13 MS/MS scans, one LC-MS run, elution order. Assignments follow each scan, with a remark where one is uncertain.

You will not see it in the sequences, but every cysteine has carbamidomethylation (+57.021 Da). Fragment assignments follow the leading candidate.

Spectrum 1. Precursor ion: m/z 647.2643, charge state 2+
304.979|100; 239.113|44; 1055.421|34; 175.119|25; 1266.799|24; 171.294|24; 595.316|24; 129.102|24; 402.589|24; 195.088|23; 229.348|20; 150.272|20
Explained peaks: 175.119 (y1) | 1055.421 (y9) | 239.113 (b2)
Proposed peptide: THMSGTCTQDR (prob. 0.60) / none of these (prob. 0.40)
Neutral mass: 1292.514 Da

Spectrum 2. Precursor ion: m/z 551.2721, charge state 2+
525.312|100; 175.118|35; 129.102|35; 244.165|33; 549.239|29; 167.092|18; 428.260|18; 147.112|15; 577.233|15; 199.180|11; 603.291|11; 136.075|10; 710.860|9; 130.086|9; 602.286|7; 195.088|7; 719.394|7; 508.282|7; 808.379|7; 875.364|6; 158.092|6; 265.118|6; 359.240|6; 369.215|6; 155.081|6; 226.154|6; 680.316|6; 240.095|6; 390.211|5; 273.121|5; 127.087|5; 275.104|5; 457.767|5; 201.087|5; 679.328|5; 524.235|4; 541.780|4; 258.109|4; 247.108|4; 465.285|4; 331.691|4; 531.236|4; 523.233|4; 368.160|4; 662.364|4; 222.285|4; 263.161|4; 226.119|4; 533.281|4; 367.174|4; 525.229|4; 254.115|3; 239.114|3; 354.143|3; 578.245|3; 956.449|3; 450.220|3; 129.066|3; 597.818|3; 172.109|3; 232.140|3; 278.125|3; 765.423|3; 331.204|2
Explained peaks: 175.118 (y1) | 232.140 (y2) | 331.204 (y3) | 428.260 (y4) | 525.312 (y5) | 263.161 (y5 2+) | 662.364 (y6) | 331.691 (y6 2+) | 719.394 (y7) | 254.115 (b3) | 577.233 (b6) | 158.092 (y1-NH3) | 508.282 (y5-NH3) | 155.081 (a2) | 226.119 (a3) | 549.239 (a6) | 240.095 (internal AEG-H2O) | 258.109 (internal AEG)
Proposed peptide: (pyro)-QAAEGHPPVGR (prob. 0.99)
Molecular formula: C47H72N16O15 | Monoisotopic mass: 1100.5363 Da | Error: -6.0 ppm | Intensity explained: 45% | Neutral mass: 1100.530 Da

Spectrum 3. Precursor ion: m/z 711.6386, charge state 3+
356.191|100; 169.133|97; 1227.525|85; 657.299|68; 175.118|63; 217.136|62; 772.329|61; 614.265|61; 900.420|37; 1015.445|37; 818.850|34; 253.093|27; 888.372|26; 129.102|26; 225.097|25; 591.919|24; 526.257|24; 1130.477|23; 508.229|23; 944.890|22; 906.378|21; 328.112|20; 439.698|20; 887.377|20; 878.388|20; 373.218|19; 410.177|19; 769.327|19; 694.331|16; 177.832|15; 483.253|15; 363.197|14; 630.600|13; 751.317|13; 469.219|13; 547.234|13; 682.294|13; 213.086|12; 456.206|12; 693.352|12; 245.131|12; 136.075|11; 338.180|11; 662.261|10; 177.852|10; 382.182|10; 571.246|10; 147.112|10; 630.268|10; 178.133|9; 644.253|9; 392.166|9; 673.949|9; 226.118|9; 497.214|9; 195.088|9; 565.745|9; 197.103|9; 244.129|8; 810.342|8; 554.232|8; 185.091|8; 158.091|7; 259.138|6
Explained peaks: 175.118 (y1) | 363.197 (y3) | 526.257 (y4) | 657.299 (y5) | 772.329 (y6) | 900.420 (y7) | 1015.445 (y8) | 508.229 (y8 2+) | 1130.477 (y9) | 565.745 (y9 2+) | 1227.525 (y10) | 614.265 (y10 2+) | 818.850 (y14 2+) | 887.377 (y15 2+) | 591.919 (y15 3+) | 944.890 (y16 2+) | 630.268 (y16 3+) | 245.131 (b2) | 497.214 (b4) | 554.232 (b5) | 682.294 (b6) | 769.327 (b7) | 906.378 (b8) | 158.091 (y1-NH3) | 259.138 (y2-NH3) | 810.342 (y14-NH3 2+) | 751.317 (b7-H2O) | 888.372 (b8-H2O) | 217.136 (a2) | 469.219 (a4) | 878.388 (a8) | 185.091 (internal PD-CO) | 195.088 (internal HG) | 197.103 (internal SH-CO) | 213.086 (internal PD) | 225.097 (internal SH) | 244.129 (internal DK) | 253.093 (internal DH) | 328.112 (internal PDD) | 410.177 (internal HGQS) | 456.206 (internal PDDK) | 136.075 (imm(Y)) | 630.600 (y16 3+ M+1)
Proposed peptide: LMDHGQSHPDDKDMYSTR (prob. 0.99)
Molecular formula: C87H133N27O32S2 | Monoisotopic mass: 2131.9051 Da | Error: -5.2 ppm | Intensity explained: 70% | Neutral mass: 2131.894 Da

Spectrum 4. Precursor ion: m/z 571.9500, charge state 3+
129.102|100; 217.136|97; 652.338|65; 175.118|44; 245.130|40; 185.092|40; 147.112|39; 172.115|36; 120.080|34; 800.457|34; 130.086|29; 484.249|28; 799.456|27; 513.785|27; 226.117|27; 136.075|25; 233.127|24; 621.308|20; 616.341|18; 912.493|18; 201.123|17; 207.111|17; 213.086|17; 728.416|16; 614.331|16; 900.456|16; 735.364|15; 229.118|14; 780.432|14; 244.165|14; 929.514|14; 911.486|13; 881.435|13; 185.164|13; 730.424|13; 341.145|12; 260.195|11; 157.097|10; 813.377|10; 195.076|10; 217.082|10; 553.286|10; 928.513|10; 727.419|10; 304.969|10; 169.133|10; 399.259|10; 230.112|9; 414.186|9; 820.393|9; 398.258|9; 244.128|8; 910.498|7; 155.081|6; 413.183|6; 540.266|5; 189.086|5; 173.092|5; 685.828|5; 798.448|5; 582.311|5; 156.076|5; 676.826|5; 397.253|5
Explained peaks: 175.118 (y1) | 484.249 (y4) | 652.338 (y6) | 780.432 (y7) | 621.308 (y12 2+) | 685.828 (y13 2+) | 735.364 (y14 2+) | 245.130 (b2) | 676.826 (y13-H2O 2+) | 217.136 (a2)
Proposed peptide: MLVESGTTDKPAPPDR (prob. 0.90)
Molecular formula: C72H120N20O26S | Monoisotopic mass: 1712.8403 Da | Error: -7.1 ppm | Intensity explained: 27% | Neutral mass: 1712.828 Da

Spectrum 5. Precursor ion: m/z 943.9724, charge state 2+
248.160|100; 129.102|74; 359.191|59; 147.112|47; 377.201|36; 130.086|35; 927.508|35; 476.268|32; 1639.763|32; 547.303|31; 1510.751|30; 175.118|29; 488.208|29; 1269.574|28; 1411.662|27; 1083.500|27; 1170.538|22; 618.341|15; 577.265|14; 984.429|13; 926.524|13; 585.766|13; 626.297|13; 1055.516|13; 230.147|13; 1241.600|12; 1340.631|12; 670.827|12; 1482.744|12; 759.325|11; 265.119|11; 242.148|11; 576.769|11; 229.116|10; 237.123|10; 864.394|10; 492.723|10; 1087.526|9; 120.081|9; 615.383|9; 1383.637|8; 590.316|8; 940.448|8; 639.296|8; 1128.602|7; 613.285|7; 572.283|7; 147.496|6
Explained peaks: 147.112 (y1) | 248.160 (y2) | 377.201 (y3) | 476.268 (y4) | 547.303 (y5) | 618.341 (y6) | 1128.602 (y11) | 488.208 (b4) | 759.325 (b7) | 984.429 (b9) | 492.723 (b9 2+) | 1083.500 (b10) | 1170.538 (b11) | 585.766 (b11 2+) | 1269.574 (b12) | 1340.631 (b13) | 670.827 (b13 2+) | 1411.662 (b14) | 1510.751 (b15) | 1639.763 (b16) | 129.102 (y1-H2O) | 130.086 (y1-NH3) | 230.147 (y2-H2O) | 359.191 (y3-H2O) | 576.769 (b11-H2O 2+) | 577.265 (b11-NH3 2+) | 626.297 (b12-H2O 2+) | 1241.600 (a12) | 1482.744 (a15) | 229.116 (internal VE) | 242.148 (internal VAA)
Proposed peptide: SEDRPSSPQVSVAAVETK (prob. 0.99)
Molecular formula: C78H131N23O31 | Monoisotopic mass: 1885.9381 Da | Error: -4.2 ppm | Intensity explained: 80% | Neutral mass: 1885.930 Da

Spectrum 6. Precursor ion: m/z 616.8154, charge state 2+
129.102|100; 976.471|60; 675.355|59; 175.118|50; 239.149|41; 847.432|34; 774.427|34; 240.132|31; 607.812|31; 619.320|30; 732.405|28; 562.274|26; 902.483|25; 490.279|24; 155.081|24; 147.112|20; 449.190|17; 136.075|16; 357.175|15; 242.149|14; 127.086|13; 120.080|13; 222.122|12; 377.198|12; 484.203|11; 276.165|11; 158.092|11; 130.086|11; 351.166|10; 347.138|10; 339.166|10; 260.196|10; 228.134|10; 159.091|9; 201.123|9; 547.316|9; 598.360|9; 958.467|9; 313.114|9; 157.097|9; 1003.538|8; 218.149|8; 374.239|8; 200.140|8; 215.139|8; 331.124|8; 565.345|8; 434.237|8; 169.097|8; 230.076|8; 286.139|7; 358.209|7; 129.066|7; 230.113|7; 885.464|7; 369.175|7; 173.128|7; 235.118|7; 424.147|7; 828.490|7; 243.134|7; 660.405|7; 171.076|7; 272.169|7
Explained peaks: 175.118 (y1) | 377.198 (y3) | 490.279 (y4) | 619.320 (y5) | 732.405 (y6) | 847.432 (y7) | 976.471 (y8) | 158.092 (y1-NH3) | 958.467 (y8-H2O) | 239.149 (b2-H2O) | 240.132 (b2-NH3) | 369.175 (b3-NH3) | 484.203 (b4-NH3) | 358.209 (a3) | 607.812 (precursor-H2O 2+)
Proposed peptide: QKEDLELAMR (prob. 0.99)
Molecular formula: C51H89N15O18S | Monoisotopic mass: 1231.6231 Da | Error: -5.5 ppm | Intensity explained: 36% | Neutral mass: 1231.616 Da

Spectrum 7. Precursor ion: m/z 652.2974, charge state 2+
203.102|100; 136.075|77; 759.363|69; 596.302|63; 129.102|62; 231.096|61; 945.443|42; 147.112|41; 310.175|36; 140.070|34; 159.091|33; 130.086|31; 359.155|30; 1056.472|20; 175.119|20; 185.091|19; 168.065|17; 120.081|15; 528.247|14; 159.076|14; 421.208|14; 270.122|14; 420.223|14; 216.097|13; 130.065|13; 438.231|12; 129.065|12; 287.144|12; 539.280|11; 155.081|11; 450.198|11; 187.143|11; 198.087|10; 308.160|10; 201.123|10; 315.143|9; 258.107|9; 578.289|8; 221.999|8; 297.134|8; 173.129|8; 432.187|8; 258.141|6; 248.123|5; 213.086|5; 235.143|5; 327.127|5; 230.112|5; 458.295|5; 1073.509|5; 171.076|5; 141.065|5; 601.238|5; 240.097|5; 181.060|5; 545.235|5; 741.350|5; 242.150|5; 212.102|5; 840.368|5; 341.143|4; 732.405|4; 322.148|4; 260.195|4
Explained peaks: 147.112 (y1) | 310.175 (y2) | 438.231 (y3) | 539.280 (y4) | 596.302 (y5) | 759.363 (y6) | 945.443 (y7) | 1073.509 (y8) | 231.096 (b2) | 359.155 (b3) | 545.235 (b4) | 129.102 (y1-H2O) | 130.086 (y1-NH3) | 420.223 (y3-H2O) | 421.208 (y3-NH3) | 578.289 (y5-H2O) | 741.350 (y6-H2O) | 1056.472 (y8-NH3) | 528.247 (y8-H2O 2+) | 213.086 (b2-H2O) | 341.143 (b3-H2O) | 203.102 (a2) | 141.065 (internal GT-H2O) | 159.076 (internal GT) | 212.102 (internal TQ-H2O) | 230.112 (internal TQ) | 240.097 (internal EQ-H2O) | 258.107 (internal EQ) | 315.143 (internal QW) | 450.198 (internal YGTQ) | 136.075 (imm(Y)) | 159.091 (imm(W))
Proposed peptide: TEQWYGTQYK (prob. 0.99)
Molecular formula: C60H82N14O19 | Monoisotopic mass: 1302.5881 Da | Error: -6.0 ppm | Intensity explained: 72% | Neutral mass: 1302.580 Da

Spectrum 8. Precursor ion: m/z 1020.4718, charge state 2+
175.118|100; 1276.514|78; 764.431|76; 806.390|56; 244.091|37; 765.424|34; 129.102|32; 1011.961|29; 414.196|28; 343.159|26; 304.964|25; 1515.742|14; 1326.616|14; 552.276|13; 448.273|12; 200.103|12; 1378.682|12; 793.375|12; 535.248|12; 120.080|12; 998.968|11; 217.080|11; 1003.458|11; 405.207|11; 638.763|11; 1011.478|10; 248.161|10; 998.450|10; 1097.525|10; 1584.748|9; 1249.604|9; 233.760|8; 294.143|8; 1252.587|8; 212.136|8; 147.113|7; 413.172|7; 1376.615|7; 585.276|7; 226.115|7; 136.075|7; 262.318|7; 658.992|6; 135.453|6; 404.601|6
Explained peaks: 175.118 (y1) | 405.207 (y3) | 552.276 (y4) | 764.431 (y6) | 1097.525 (y9) | 1326.616 (y11) | 806.390 (y13 2+) | 200.103 (b2) | 585.276 (b5) | 1276.514 (b11) | 638.763 (b11 2+) | 535.248 (y4-NH3) | 1011.478 (precursor-H2O 2+) | 1011.961 (precursor-NH3 2+) | 120.080 (imm(F))
Proposed peptide: AQNDRETQSMDVIFTER (prob. 0.99)
Molecular formula: C83H134N26O32S | Monoisotopic mass: 2038.9378 Da | Error: -4.3 ppm | Intensity explained: 53% | Neutral mass: 2038.929 Da

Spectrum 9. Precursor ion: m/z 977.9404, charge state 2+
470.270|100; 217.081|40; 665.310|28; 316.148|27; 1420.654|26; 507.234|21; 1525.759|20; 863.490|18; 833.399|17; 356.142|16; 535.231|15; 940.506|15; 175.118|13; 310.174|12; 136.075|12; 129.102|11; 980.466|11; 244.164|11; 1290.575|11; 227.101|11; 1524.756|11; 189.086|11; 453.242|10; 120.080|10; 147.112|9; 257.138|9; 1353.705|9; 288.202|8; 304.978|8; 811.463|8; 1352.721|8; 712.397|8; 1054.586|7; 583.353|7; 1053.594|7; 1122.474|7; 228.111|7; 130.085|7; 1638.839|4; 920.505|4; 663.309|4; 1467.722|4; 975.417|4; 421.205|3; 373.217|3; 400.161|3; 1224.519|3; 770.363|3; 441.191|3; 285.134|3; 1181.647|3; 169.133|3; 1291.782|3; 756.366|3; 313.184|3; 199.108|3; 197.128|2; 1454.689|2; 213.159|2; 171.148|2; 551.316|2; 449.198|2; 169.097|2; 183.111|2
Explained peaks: 147.112 (y1) | 310.174 (y2) | 665.310 (y5) | 833.399 (y7) | 980.466 (y8) | 1420.654 (y12) | 535.231 (b4) | 975.417 (b8) | 1122.474 (b9) | 1290.575 (b11) | 129.102 (y1-H2O) | 130.085 (y1-NH3) | 421.205 (y3-H2O) | 507.234 (a4) | 356.142 (internal PEE) | 120.080 (imm(F)) | 136.075 (imm(Y))
Proposed peptide: YSFHPVEDFPAPEEYK (prob. 0.90)
Molecular formula: C93H123N19O28 | Monoisotopic mass: 1953.8785 Da | Error: -6.3 ppm | Intensity explained: 33% | Neutral mass: 1953.866 Da

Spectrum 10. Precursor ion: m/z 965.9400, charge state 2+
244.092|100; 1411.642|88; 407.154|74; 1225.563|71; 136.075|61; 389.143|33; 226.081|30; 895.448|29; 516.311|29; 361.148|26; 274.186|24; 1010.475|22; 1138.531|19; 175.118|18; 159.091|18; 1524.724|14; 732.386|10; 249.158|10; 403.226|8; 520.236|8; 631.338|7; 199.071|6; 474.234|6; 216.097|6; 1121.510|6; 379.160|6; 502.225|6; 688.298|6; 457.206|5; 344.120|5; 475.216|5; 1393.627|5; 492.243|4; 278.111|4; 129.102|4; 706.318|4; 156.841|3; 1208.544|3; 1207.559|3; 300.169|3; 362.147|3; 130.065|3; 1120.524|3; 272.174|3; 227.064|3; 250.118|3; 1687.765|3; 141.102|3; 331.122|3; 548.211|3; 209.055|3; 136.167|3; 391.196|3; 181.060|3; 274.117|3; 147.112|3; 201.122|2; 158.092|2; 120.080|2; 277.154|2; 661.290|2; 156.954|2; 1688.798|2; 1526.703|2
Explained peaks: 175.118 (y1) | 274.186 (y2) | 403.226 (y3) | 516.311 (y4) | 631.338 (y5) | 732.386 (y6) | 895.448 (y7) | 1010.475 (y8) | 1138.531 (y9) | 1225.563 (y10) | 1411.642 (y11) | 1524.724 (y12) | 244.092 (b2) | 407.154 (b3) | 520.236 (b4) | 706.318 (b5) | 158.092 (y1-NH3) | 1120.524 (y9-H2O) | 1121.510 (y9-NH3) | 1207.559 (y10-H2O) | 1208.544 (y10-NH3) | 1393.627 (y11-H2O) | 226.081 (b2-H2O) | 227.064 (b2-NH3) | 389.143 (b3-H2O) | 502.225 (b4-H2O) | 216.097 (a2) | 379.160 (a3) | 492.243 (a4) | 249.158 (internal YI-CO) | 250.118 (internal NY-CO) | 272.174 (internal IW-CO) | 274.117 (internal WS) | 277.154 (internal YI) | 278.111 (internal NY) | 300.169 (internal IW) | 331.122 (internal SQD) | 391.196 (internal NYI) | 136.075 (imm(Y)) | 159.091 (imm(W))
Proposed peptide: ENYIWSQDYTDLEVR (prob. 0.99)
Molecular formula: C86H123N21O30 | Monoisotopic mass: 1929.8745 Da | Error: -4.7 ppm | Intensity explained: 88% | Neutral mass: 1929.865 Da

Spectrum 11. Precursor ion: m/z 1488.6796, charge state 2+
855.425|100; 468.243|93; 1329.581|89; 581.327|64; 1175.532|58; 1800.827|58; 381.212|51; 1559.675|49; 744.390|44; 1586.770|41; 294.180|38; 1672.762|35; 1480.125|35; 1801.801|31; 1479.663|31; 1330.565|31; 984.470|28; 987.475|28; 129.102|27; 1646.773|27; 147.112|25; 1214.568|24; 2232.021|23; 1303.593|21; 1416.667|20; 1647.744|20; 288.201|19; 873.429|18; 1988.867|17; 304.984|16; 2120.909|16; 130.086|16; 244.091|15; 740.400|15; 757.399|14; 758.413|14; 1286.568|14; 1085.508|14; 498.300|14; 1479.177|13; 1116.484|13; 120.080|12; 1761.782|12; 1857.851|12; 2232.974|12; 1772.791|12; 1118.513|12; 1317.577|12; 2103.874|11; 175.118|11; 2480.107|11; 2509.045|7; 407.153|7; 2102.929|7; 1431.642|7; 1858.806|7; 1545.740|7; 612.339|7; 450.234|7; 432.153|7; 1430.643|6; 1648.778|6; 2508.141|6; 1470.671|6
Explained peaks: 147.112 (y1) | 294.180 (y2) | 381.212 (y3) | 468.243 (y4) | 581.327 (y5) | 744.390 (y6) | 873.429 (y7) | 987.475 (y8) | 1118.513 (y9) | 1175.532 (y10) | 1303.593 (y11) | 1416.667 (y12) | 1545.740 (y13) | 1646.773 (y14) | 1761.782 (y15) | 2120.909 (y18) | 1317.577 (y22 2+) | 1431.642 (y24 2+) | 498.300 (b4) | 612.339 (b5) | 740.400 (b6) | 855.425 (b7) | 984.470 (b8) | 1085.508 (b9) | 1214.568 (b10) | 1329.581 (b11) | 1430.643 (b12) | 1559.675 (b13) | 1672.762 (b14) | 1800.827 (b15) | 1857.851 (b16) | 1988.867 (b17) | 2102.929 (b18) | 1116.484 (b19 2+) | 2508.141 (b21) | 129.102 (y1-H2O) | 130.086 (y1-NH3) | 450.234 (y4-H2O) | 1286.568 (y11-NH3) | 2103.874 (y18-NH3) | 2480.107 (a21) | 1479.177 (precursor-H2O 2+) | 1479.663 (precursor-NH3 2+) | 244.091 (internal QD) | 407.153 (internal NEY) | 432.153 (internal GMNE) | 120.080 (imm(F))
Proposed peptide: LLDRNQDETEDTELQGMNEYLSSFK picked at isotope +1 (prob. 0.90)
Molecular formula: C125H195N33O49S | Monoisotopic mass: 2974.3502 Da | Intensity explained: 80% | Neutral mass: 2975.345 Da (M+1 peak)

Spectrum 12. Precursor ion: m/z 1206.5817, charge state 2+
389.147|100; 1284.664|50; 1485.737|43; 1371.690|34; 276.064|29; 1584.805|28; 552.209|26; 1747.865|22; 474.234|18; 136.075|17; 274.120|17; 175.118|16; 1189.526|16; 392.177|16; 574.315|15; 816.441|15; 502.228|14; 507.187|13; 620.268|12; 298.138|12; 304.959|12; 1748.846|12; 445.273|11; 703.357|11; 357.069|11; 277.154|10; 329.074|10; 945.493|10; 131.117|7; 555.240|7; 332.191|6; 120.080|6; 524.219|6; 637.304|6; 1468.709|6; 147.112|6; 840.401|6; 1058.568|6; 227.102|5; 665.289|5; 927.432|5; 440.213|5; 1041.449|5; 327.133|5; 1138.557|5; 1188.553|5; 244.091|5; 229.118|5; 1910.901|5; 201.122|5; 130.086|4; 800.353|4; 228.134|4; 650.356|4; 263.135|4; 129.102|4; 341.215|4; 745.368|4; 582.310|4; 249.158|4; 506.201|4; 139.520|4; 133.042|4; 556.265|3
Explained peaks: 147.112 (y1) | 332.191 (y3) | 445.273 (y4) | 574.315 (y5) | 703.357 (y6) | 816.441 (y7) | 945.493 (y8) | 1058.568 (y9) | 1284.664 (y11) | 1371.690 (y12) | 1485.737 (y13) | 1584.805 (y14) | 1747.865 (y15) | 274.120 (b2) | 389.147 (b3) | 502.228 (b4) | 665.289 (b5) | 927.432 (b7) | 129.102 (y1-H2O) | 130.086 (y1-NH3) | 201.122 (y2-NH3) | 1468.709 (y13-NH3) | 474.234 (a4) | 227.102 (internal PE) | 228.134 (internal LN) | 229.118 (internal DL) | 249.158 (internal LY-CO) | 263.135 (internal YV) | 276.064 (internal CD) | 277.154 (internal LY) | 327.133 (internal YY) | 392.177 (internal DLY) | 440.213 (internal LYY) | 552.209 (internal CDLY) | 555.240 (internal DLYY) | 582.310 (internal PELEL) | 133.042 (imm(C(cam))) | 136.075 (imm(Y))
Proposed peptide: LCDLYYVNSPELELEELNAK (prob. 0.99)
Molecular formula: C107H166N24O37S | Monoisotopic mass: 2411.1566 Da | Error: -3.2 ppm | Intensity explained: 75% | Neutral mass: 2411.149 Da

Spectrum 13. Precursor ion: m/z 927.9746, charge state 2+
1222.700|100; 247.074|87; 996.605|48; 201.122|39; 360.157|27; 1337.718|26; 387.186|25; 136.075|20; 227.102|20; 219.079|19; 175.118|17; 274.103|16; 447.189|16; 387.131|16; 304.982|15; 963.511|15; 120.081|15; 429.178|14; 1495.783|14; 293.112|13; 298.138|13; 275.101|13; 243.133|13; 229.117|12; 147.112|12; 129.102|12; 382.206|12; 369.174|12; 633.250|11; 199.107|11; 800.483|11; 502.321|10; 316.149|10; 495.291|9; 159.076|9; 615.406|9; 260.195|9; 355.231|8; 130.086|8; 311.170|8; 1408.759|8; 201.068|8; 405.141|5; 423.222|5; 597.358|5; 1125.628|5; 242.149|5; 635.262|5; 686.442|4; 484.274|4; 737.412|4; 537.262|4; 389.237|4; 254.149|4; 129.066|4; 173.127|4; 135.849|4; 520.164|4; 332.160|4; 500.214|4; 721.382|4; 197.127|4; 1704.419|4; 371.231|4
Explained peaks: 147.112 (y1) | 260.195 (y2) | 389.237 (y3) | 502.321 (y4) | 615.406 (y5) | 686.442 (y6) | 800.483 (y7) | 996.605 (y9) | 1222.700 (y11) | 1337.718 (y12) | 1408.759 (y13) | 1495.783 (y14) | 247.074 (b2) | 360.157 (b3) | 447.189 (b4) | 633.250 (b6) | 129.102 (y1-H2O) | 130.086 (y1-NH3) | 371.231 (y3-H2O) | 429.178 (b4-H2O) | 500.214 (b5-H2O) | 219.079 (a2) | 332.160 (a3) | 159.076 (internal SA) | 173.127 (internal IS-CO) | 197.127 (internal PV) | 199.107 (internal PE-CO) | 201.122 (internal IS) | 227.102 (internal PE) | 229.117 (internal DI) | 243.133 (internal LE) | 274.103 (internal SAD) | 298.138 (internal DIS-H2O) | 311.170 (internal PVN) | 316.149 (internal DIS) | 382.206 (internal PVNA) | 387.186 (internal DISA) | 423.222 (internal PEPV) | 495.291 (internal PVNAL) | 537.262 (internal PEPVN)
Proposed peptide: MDISADPEPVNALLEIK (prob. 0.99)
Molecular formula: C81H135N19O28S | Monoisotopic mass: 1853.9445 Da | Error: -5.3 ppm | Intensity explained: 77% | Neutral mass: 1853.935 Da

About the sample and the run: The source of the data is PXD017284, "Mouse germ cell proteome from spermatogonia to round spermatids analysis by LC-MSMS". organism=Mus musculus. Conditions of this sample: material: male germ cells; fraction: fraction 1. The enzyme used for digestion was trypsin. Tandem mass spectra were obtained on Q Exactive HF by means of HCD fragmentation.